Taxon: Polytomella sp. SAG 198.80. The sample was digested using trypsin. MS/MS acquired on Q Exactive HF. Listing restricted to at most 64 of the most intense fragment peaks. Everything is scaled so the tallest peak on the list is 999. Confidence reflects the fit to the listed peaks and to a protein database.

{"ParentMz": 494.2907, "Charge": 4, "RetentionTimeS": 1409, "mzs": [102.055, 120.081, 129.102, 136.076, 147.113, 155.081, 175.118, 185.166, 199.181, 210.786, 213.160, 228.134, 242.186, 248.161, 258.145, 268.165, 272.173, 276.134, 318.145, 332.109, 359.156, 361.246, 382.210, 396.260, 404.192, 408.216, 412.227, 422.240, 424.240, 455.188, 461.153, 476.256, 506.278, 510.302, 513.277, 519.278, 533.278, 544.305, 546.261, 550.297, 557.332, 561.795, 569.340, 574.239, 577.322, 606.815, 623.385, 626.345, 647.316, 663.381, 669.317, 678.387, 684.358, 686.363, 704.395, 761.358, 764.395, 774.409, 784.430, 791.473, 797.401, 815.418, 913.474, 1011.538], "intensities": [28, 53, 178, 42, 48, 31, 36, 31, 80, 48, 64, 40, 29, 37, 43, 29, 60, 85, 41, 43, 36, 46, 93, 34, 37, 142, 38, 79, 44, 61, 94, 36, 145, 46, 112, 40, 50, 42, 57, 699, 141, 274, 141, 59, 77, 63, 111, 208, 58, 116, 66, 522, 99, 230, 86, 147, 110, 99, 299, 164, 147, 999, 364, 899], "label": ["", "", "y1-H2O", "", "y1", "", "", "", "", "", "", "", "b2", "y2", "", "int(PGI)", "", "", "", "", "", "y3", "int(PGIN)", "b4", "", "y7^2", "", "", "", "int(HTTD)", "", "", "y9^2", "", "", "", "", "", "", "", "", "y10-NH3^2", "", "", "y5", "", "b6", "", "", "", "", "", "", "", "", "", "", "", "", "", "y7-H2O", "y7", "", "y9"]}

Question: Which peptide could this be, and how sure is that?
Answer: LKPGINLVQPVHTTDLTK (very strong, 99%)

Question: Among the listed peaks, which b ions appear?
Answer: b2, b4 and b6.